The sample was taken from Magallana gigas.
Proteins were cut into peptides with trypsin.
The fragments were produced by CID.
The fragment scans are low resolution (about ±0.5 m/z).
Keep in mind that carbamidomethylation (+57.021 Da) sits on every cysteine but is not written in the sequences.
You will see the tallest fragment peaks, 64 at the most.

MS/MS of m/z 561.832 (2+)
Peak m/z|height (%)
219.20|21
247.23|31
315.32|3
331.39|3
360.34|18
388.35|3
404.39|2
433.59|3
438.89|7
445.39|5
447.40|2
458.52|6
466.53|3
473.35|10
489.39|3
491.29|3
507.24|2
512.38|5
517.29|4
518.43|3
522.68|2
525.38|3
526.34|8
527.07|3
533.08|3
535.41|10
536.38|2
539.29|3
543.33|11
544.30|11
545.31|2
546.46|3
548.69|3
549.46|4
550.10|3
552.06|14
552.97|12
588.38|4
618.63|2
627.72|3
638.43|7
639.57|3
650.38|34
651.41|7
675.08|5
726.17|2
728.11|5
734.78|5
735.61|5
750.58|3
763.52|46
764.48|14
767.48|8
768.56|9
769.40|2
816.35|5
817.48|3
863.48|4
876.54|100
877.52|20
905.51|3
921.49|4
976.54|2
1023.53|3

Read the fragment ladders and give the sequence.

The precursor at m/z 561.832 with charge 2+ has a neutral mass of 1121.649 Da.

y ladder (C-terminus first), start = water + proton (19.018):
y? 331.39: +312.37 = tentatively R + R
y? 388.35: +56.96 = G
y? 535.41: +147.06 = F
y? 650.38: +114.97 = D
y? 763.52: +113.14 = L/I
y? 876.54: +113.02 = L/I
Taking the last y ion from MH+ leaves 246.12 = a gap consistent with D + M, or F + V, or M(+15.99) + V

The b series goes from the N-terminus, and its starting value is a proton (1.007):
b2 247.23: +246.22 = a gap consistent with D + M, or F + V, or M(+15.99) + V
b3 360.34: +113.11 = L/I
b4 473.35: +113.01 = L/I
b5 588.38: +115.03 = D
b? 905.51: +317.13 = a gap consistent with M + W
b? 976.54: +71.03 = A
From the last b ion to the whole peptide (MH+, less water): 128.11 = K/Q

b 905.51 plus y 331.39 differs from the neutral mass plus two protons by 113.24 = L/I

Result: <246.22>LLDFGLA(K/Q), incomplete where a mass is shown. Mass does not tell L from I, so L stands for either.

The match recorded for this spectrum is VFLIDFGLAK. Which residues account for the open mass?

246.22 = VF (calculated 246.137)
The whole peptide comes to 1121.648 Da, against 1121.649 measured.

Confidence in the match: 99%
Fragment assignments: 876.54 [y_8]; 763.52 [y_7]; 650.38 [y_6]; 247.23 [b_2]; 219.20 [a_2]; 877.52 [y_8 13C]; 360.34 [b_3]; 764.48 [y_7 13C]; 535.41 [y_5]; 473.35 [b_4]; 651.41 [y_6 13C]; 512.38 [y_9++]; 445.39 [a_4]; 588.38 [b_5]; 905.51 [b_8]; 331.39 [y_3]; 388.35 [y_4]; 536.38 [y_5 13C]; 976.54 [b_9]